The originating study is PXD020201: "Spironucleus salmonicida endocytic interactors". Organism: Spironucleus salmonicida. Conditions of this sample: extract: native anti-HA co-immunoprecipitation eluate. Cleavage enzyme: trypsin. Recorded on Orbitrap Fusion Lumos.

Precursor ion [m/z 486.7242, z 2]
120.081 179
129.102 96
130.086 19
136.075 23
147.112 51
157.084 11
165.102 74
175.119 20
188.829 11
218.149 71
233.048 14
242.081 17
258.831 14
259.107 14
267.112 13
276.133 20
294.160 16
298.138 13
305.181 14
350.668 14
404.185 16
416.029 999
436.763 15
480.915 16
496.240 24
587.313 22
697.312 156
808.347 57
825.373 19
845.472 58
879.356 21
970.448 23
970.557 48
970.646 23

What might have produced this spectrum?
FQSNYDAK
How sure: 99%

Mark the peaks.
120.081 is imm F | 129.102 is y1-H2O | 130.086 is y1-NH3 | 136.075 is imm Y | 147.112 is y1 | 218.149 is y2 | 259.107 is b2-NH3 | 276.133 is b2 | 404.185 is y7-H2O++ | 496.240 is y4 | 697.312 is y6 | 808.347 is y7-NH3 | 825.373 is y7